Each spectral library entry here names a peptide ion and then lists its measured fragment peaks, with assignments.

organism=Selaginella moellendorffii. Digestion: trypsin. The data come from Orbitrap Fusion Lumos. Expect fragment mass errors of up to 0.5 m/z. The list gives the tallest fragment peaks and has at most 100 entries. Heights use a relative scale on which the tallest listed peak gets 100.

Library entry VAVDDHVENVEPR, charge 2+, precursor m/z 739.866
> 272.29 23.12 y2,
> 322.32 15.42,
> 393.51 9.41,
> 490.48 13.57 y8 2+ or b9 2+,
> 500.34 14.03 b5 or y4,
> 510.50 8.18,
> 547.84 10.12,
> 548.50 8.12,
> 554.45 8.43,
> 566.34 11.18,
> 578.73 8.48,
> 601.69 8.12,
> 605.52 21.64,
> 609.42 15.83,
> 610.72 11.80,
> 614.49 27.73 y5,
> 619.59 12.16,
> 633.39 10.21,
> 634.27 12.48,
> 637.52 29.71 b6,
> 640.44 10.55,
> 642.16 8.97,
> 647.23 19.81,
> 650.81 8.33,
> 655.02 80.62 y11 2+,
> 658.88 10.70,
> 662.02 24.87,
> 663.45 8.62,
> 665.65 11.16,
> 667.22 12.46,
> 671.27 8.50,
> 675.60 37.96,
> 676.48 60.45,
> 682.49 13.09,
> 689.64 10.51,
> 690.62 33.23 y12 2+,
> 691.81 11.30,
> 692.81 10.71,
> 694.44 12.59,
> 695.45 17.42,
> 696.35 17.35,
> 698.97 14.22,
> 705.38 19.41,
> 706.69 17.64,
> 707.49 21.24,
> 708.58 84.42,
> 709.73 24.98,
> 710.78 10.90,
> 711.63 10.69,
> 712.62 9.39,
> 713.58 30.08,
> 714.57 19.37,
> 715.75 15.62,
> 716.86 27.69,
> 717.82 20.97,
> 718.65 56.64,
> 719.62 12.40,
> 720.71 28.93,
> 721.55 60.30,
> 722.75 48.17,
> 724.14 45.75,
> 725.49 43.14,
> 726.51 21.66,
> 727.66 56.05,
> 728.95 39.77,
> 730.34 60.25,
> 731.30 100.00 prec-H2O 2+,
> 732.32 9.76,
> 750.50 10.14,
> 759.32 10.00,
> 762.61 11.22,
> 805.18 8.04,
> 828.17 8.02,
> 842.60 49.24 y7,
> 843.66 18.31 y7 iso1,
> 848.66 8.62,
> 852.60 9.08,
> 862.59 10.21,
> 865.72 20.03,
> 885.73 9.16,
> 906.54 11.58,
> 970.88 11.45,
> 979.77 45.29 y8,
> 980.62 14.88 y8 iso1,
> 985.56 10.34,
> 986.66 14.84,
> 992.49 18.99,
> 993.43 14.61,
> 1006.51 12.19,
> 1048.65 10.42,
> 1074.30 11.82,
> 1078.85 40.01 b10,
> 1079.77 8.10 b10 iso1,
> 1094.78 18.21 y9,
> 1095.91 9.22 y9 iso1,
> 1159.68 11.25,
> 1207.76 85.16 b11,
> 1208.86 14.56 b11 iso1,
> 1209.80 17.63 y10,
> 1210.89 9.11 y10 iso1
Estimated confidence: very strong, 99%

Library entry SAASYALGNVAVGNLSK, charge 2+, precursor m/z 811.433
> 444.37 7.94 y4-NH3,
> 518.41 38.60 y5,
> 519.33 12.67 y5 iso1,
> 529.44 10.50,
> 530.56 18.59,
> 531.48 7.81,
> 533.33 18.36,
> 551.33 10.22 b6,
> 617.51 39.21 y6,
> 638.82 15.12,
> 646.47 17.46 b7-H2O,
> 647.56 8.23 b7-H2O iso1,
> 657.14 7.83,
> 687.33 7.82,
> 688.69 45.14 y7,
> 689.65 11.15 y7 iso1,
> 695.65 10.86,
> 696.89 7.79,
> 703.48 20.07 b8-H2O,
> 704.34 8.97 b8-H2O iso1,
> 705.57 11.91,
> 712.91 8.94,
> 716.45 14.70,
> 717.73 8.00,
> 721.05 10.28,
> 729.46 13.38,
> 734.83 12.26,
> 735.84 8.26,
> 738.76 9.91,
> 752.06 9.84,
> 754.66 18.80,
> 768.22 9.83,
> 770.67 9.47,
> 772.50 8.90,
> 774.47 8.40,
> 775.62 28.44,
> 777.60 18.33,
> 778.29 16.35,
> 779.39 20.85,
> 780.83 26.37,
> 781.85 22.52,
> 782.91 19.68,
> 783.78 12.68,
> 784.86 12.46,
> 785.74 10.74,
> 786.68 10.81,
> 787.87 8.22,
> 788.97 24.61,
> 792.35 28.86,
> 793.57 100.00,
> 794.55 25.24,
> 795.66 15.32,
> 796.63 14.76,
> 798.55 11.43,
> 799.77 23.02,
> 801.38 20.79,
> 802.34 28.54,
> 803.08 20.40,
> 867.59 12.29,
> 868.71 9.37,
> 873.11 8.09,
> 879.10 8.96,
> 887.68 9.13,
> 901.83 17.09 y9,
> 903.24 12.72,
> 917.83 14.62,
> 918.72 16.05,
> 919.79 13.53,
> 934.71 25.07 b10,
> 935.66 9.72 b10 iso1,
> 939.36 10.81,
> 958.68 92.33 y10,
> 959.70 25.83 y10 iso1,
> 966.71 11.30,
> 967.95 8.71,
> 976.00 9.83,
> 980.76 21.92,
> 982.32 7.84,
> 988.20 8.25,
> 1005.78 21.35 b11,
> 1016.55 8.36,
> 1017.89 9.42,
> 1024.93 10.16,
> 1025.87 12.04,
> 1030.52 8.12,
> 1055.36 7.84,
> 1071.90 24.32 y11,
> 1072.91 14.21 y11 iso1,
> 1073.77 9.01,
> 1087.92 10.57,
> 1091.62 22.50,
> 1092.65 13.68,
> 1097.06 8.23,
> 1104.82 25.78 b12,
> 1105.70 9.75 b12 iso1,
> 1109.89 15.84,
> 1142.95 18.96 y12,
> 1143.84 8.83,
> 1149.74 9.15,
> 1389.03 8.98 b15
Estimated confidence: very strong, 99%

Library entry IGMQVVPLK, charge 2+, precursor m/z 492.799
> 243.28 6.11 y2-NH3,
> 260.19 5.73 y2,
> 276.32 7.81,
> 295.26 9.87,
> 302.30 7.15 b3,
> 349.78 9.04,
> 357.29 81.40 y3,
> 358.30 14.84 y3 iso1,
> 363.99 8.72,
> 367.65 10.44,
> 376.94 25.32,
> 389.28 13.53,
> 399.46 7.82,
> 401.64 10.47,
> 407.93 52.88 y7 2+,
> 416.37 6.91,
> 430.39 16.72 b4,
> 431.43 10.91,
> 436.26 9.38,
> 439.36 9.56 y4-NH3,
> 445.39 28.39,
> 447.53 5.74,
> 456.37 45.14 y4,
> 457.37 10.88 y4 iso1,
> 458.35 7.17,
> 470.07 8.58,
> 471.02 14.01,
> 471.99 8.11,
> 472.95 7.93,
> 474.63 36.08,
> 475.49 35.33,
> 476.40 47.88,
> 477.30 10.95,
> 478.22 8.32,
> 479.35 6.70,
> 480.20 30.35,
> 480.82 7.68,
> 481.63 11.29,
> 482.58 14.78,
> 483.58 100.00 prec-H2O 2+,
> 484.38 71.73,
> 486.27 31.10,
> 501.94 13.81,
> 512.26 11.32,
> 515.43 9.70,
> 516.29 7.95,
> 529.40 24.00 b5,
> 537.64 17.83,
> 545.34 26.17,
> 546.00 10.08,
> 547.32 7.98,
> 552.67 6.68,
> 555.53 40.58 y5,
> 556.42 10.83 y5 iso1,
> 557.89 8.13,
> 567.39 6.18,
> 579.05 26.66,
> 580.09 9.16,
> 584.77 7.82,
> 585.80 6.43,
> 589.50 23.02,
> 590.49 7.34,
> 591.63 7.29,
> 592.86 8.53,
> 600.46 7.32 a6,
> 601.86 10.82,
> 602.56 13.85,
> 605.62 6.00,
> 610.59 6.14,
> 611.52 7.12 b6-NH3,
> 612.41 6.85,
> 613.41 21.00,
> 614.64 7.57,
> 618.65 5.71,
> 628.44 68.65 b6,
> 629.41 18.33 b6 iso1,
> 630.79 8.18,
> 638.77 5.93,
> 652.65 17.08,
> 666.51 9.23 y6-NH3,
> 669.54 7.32,
> 680.27 6.84,
> 683.64 40.55 y6,
> 684.67 18.19 y6 iso1,
> 689.49 12.68,
> 726.54 42.82,
> 727.58 5.82,
> 734.62 8.27,
> 742.48 21.90,
> 743.54 18.04,
> 752.61 22.30,
> 757.70 13.93,
> 758.61 19.41,
> 814.64 19.95 y7,
> 815.73 9.67 y7 iso1,
> 838.77 12.59,
> 839.67 8.15,
> 871.65 45.43 y8,
> 872.74 19.97 y8 iso1,
> 889.62 20.75
Estimated confidence: strong, 90%
Other contenders: LGMQVVPLK: very weak, 10%